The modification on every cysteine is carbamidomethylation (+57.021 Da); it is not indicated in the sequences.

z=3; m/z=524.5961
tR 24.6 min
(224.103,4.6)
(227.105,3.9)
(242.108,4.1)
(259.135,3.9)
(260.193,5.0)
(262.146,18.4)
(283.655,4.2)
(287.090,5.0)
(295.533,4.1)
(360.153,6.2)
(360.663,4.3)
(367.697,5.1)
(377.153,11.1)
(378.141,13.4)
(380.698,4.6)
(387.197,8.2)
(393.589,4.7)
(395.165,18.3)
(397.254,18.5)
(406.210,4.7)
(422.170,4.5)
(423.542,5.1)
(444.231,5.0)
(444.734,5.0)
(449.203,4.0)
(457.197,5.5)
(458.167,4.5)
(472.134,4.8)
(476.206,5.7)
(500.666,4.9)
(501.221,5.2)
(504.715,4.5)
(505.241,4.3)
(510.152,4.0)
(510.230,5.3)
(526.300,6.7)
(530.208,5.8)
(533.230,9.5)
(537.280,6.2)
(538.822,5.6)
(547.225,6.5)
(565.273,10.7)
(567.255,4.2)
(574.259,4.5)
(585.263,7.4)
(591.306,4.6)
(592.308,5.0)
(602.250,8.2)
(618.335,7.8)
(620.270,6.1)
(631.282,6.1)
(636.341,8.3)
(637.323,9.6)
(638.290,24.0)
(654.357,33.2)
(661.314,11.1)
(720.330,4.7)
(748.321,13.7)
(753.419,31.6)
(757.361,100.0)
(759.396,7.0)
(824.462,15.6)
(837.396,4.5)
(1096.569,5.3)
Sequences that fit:
1. YPGSAGSQAVQEHIK [0.99]
PTMs: none | Elemental formula: C68H106N20O23 | Theoretical neutral mass: 1570.7740 Da | Precursor mass error: -4.8 ppm | Intensity explained: 36% | Cleavages seen: 9 of 14 | Residues the ladder does not order: Y1-A5, I14-K15
Ions assigned:
(224.103,4.6) <unknown>
(227.105,3.9) <unknown>
(242.108,4.1) <unknown>
(259.135,3.9) <unknown>
(260.193,5.0) <y2>
(262.146,18.4) <unknown>
(283.655,4.2) <unknown>
(287.090,5.0) <unknown>
(295.533,4.1) <unknown>
(360.153,6.2) <unknown>
(360.663,4.3) <unknown>
(367.697,5.1) <unknown>
(377.153,11.1) <int. QEH-H2O>
(378.141,13.4) <unknown>
(380.698,4.6) <unknown>
(387.197,8.2) <unknown>
(393.589,4.7) <unknown>
(395.165,18.3) <int. QEH>
(397.254,18.5) <y3>
(406.210,4.7) <unknown>
(422.170,4.5) <unknown>
(423.542,5.1) <unknown>
(444.231,5.0) <unknown>
(444.734,5.0) <unknown>
(449.203,4.0) <unknown>
(457.197,5.5) <unknown>
(458.167,4.5) <unknown>
(472.134,4.8) <unknown>
(476.206,5.7) <b5>
(500.666,4.9) <unknown>
(501.221,5.2) <unknown>
(504.715,4.5) <unknown>
(505.241,4.3) <a6>
(510.152,4.0) <unknown>
(510.230,5.3) <unknown>
(526.300,6.7) <y4>
(530.208,5.8) <unknown>
(533.230,9.5) <b6>
(537.280,6.2) <unknown>
(538.822,5.6) <unknown>
(547.225,6.5) <unknown>
(565.273,10.7) <unknown>
(567.255,4.2) <unknown>
(574.259,4.5) <unknown>
(585.263,7.4) <unknown>
(591.306,4.6) <unknown>
(592.308,5.0) <unknown>
(602.250,8.2) <b7-H2O>
(618.335,7.8) <unknown>
(620.270,6.1) <b7>
(631.282,6.1) <unknown>
(636.341,8.3) <y5-H2O>
(637.323,9.6) <y5-NH3>
(638.290,24.0) <unknown>
(654.357,33.2) <y5>
(661.314,11.1) <unknown>
(720.330,4.7) <a8>
(748.321,13.7) <b8>
(753.419,31.6) <y6>
(757.361,100.0) <unknown>
(759.396,7.0) <unknown>
(824.462,15.6) <y7>
(837.396,4.5) <unknown>
(1096.569,5.3) <y10>

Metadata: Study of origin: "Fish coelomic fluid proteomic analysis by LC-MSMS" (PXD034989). The proteins were cleaved with trypsin. Acquisition instrument: timsTOF Pro.